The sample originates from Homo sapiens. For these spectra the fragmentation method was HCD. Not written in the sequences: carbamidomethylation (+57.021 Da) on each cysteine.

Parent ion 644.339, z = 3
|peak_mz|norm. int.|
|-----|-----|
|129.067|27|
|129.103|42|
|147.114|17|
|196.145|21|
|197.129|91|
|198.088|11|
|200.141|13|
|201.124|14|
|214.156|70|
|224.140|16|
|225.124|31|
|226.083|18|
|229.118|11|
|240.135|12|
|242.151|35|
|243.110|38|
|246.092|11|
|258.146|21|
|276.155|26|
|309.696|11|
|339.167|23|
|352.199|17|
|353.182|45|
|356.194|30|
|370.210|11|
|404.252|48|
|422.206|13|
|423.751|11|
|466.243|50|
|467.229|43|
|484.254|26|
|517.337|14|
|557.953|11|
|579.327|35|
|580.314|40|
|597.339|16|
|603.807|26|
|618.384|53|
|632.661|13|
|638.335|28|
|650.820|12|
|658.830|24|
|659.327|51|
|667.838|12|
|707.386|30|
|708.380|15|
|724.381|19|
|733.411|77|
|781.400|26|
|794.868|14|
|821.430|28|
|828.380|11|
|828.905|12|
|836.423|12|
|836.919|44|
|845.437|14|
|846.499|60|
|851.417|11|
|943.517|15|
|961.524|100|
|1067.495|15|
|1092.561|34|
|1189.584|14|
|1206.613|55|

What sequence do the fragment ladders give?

A neutral mass of 1929.995 Da follows from the precursor at m/z 644.339 with charge 3+.

Reading from the C-terminal end, the y series starts at water plus a proton (19.018):
y1 147.114: +128.096 = K
y2 276.155: +129.041 = E
y3 404.252: +128.097 = K
y4 517.337: +113.085 = L/I
y5 618.384: +101.047 = T
y6 733.411: +115.027 = D
y7 846.499: +113.088 = L/I
y8 961.524: +115.025 = D
y9 1092.561: +131.037 = M
y10 1206.613: +114.052 = N
Last y -> MH+ (whole peptide): 724.39 = an unresolved gap

b series, reading in from the N-terminus, initial value a proton (1.007):
b2 242.151: +241.144 = a gap that may be L/I + Q (this step gives no order)
b3 370.210: +128.059 = Q
b4 484.254: +114.044 = N
b5 597.339: +113.085 = L/I

Joining the ladders at b 597.339 and y 1206.613: 128.06 = Q

Putting the steps together: [gap 241.144]QNLQNMDLDTLKEK. This is not a full sequence. Each L may be isoleucine.

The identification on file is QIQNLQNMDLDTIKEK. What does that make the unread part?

Gap 241.144 -> QI (241.143)
Calculated mass 1929.983 Da; observed 1929.995 Da.

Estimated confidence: confident, 99%
Annotation: y1-H2O = 129.103, y1 = 147.114, internal-DL-CO = 201.124, a2 = 214.156, b2-H2O = 224.140, b2-NH3 = 225.124, internal-DL = 229.118, b2 = 242.151, internal-QN = 243.110, internal-NM = 246.092, y2-H2O = 258.146, y2 = 276.155, y5++ = 309.696, b3-H2O = 352.199, b3-NH3 = 353.182, internal-IQN = 356.194, b3 = 370.210, y3 = 404.252, y7++ = 423.751, b4-H2O = 466.243, b4-NH3 = 467.229, b4 = 484.254, y4 = 517.337, b5-H2O = 579.327, b5-NH3 = 580.314, b5 = 597.339, y10++ = 603.807, y5 = 618.384, p-H2O+++ = 638.335, y11-H2O++ = 658.830, y11-NH3++ = 659.327, y11++ = 667.838, b6-H2O = 707.386, y12++ = 724.381, y6 = 733.411, y13++ = 781.400, b7-H2O = 821.430, y14-H2O++ = 836.423, y14-NH3++ = 836.919, y14++ = 845.437, y7 = 846.499, y8-H2O = 943.517, y8 = 961.524, b9-H2O = 1067.495, y9 = 1092.561, y10-NH3 = 1189.584, y10 = 1206.613